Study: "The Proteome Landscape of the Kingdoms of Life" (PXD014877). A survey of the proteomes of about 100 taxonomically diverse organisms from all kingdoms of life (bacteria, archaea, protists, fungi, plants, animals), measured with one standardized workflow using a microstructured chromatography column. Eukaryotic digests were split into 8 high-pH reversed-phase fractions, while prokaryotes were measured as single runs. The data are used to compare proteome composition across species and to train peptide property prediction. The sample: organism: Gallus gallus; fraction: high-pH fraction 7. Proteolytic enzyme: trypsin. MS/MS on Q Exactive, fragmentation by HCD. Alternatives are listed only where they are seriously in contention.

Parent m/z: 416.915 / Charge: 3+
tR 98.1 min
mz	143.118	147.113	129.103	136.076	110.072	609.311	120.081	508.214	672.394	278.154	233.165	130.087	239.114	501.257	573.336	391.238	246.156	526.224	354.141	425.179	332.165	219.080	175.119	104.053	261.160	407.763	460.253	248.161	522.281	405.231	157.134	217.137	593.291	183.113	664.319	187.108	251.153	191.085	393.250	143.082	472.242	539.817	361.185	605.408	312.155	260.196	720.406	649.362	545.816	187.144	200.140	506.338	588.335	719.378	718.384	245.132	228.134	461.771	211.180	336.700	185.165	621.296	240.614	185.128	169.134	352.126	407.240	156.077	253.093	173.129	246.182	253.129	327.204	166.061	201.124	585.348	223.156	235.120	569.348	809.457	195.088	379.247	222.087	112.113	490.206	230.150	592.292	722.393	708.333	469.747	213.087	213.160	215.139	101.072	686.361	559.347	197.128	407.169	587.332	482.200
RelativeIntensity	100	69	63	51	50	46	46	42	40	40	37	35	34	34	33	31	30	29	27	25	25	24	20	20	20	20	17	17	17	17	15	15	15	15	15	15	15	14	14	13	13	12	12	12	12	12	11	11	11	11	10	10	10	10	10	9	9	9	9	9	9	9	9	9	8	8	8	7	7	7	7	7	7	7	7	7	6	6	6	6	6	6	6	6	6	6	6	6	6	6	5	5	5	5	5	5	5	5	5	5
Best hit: (cam)-LGVLHPDVITK (0.90)
PTMs: carbamidomethylation on the N-terminus | Chemical formula: C57H97N15O16 | Calculated monoisotopic mass: 1247.7238 Da | Intensity explained: 29% | Cleavages seen: 7 of 10 | Measured neutral mass: 1247.723 Da | Order taken from the database: P6-I9
Ion assignments: 110.072 -> imm(H); 129.103 -> y1-H2O; 130.087 -> y1-NH3; 143.118 -> a1; 147.113 -> y1; 200.140 -> a2; 228.134 -> b2; 230.150 -> y2-H2O; 248.161 -> y2; 312.155 -> int(PDV); 327.204 -> b3; 336.700 -> y6(2+); 405.231 -> y7(2+); 407.240 -> int(GVLH); 461.771 -> y8(2+); 539.817 -> y10(2+); 672.394 -> y6; 809.457 -> y7